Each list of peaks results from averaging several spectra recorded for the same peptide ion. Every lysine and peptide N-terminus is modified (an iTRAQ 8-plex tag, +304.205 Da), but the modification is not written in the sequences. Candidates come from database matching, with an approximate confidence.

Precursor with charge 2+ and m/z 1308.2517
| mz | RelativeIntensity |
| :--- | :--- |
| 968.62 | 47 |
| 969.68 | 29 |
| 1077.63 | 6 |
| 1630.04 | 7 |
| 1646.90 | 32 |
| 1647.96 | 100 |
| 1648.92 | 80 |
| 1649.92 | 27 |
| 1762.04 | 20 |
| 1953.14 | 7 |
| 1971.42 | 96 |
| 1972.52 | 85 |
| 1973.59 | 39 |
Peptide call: LNLPILPTTTIGSFPQ(deam)TVELR
Conf.: 55%
Could also be: something else (45%)
Fragment assignments: 968.62 is b6 | 969.68 is b6 iso1 | 1077.63 is y9 | 1630.04 is y15-H2O | 1647.96 is y15 | 1648.92 is y15 iso1 | 1953.14 is y18-H2O | 1971.42 is y18 | 1972.52 is y18 iso1

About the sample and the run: Species: Arabidopsis thaliana. Fragmentation was carried out by CID. Low-resolution MS/MS; allow 0.5 m/z on fragment masses.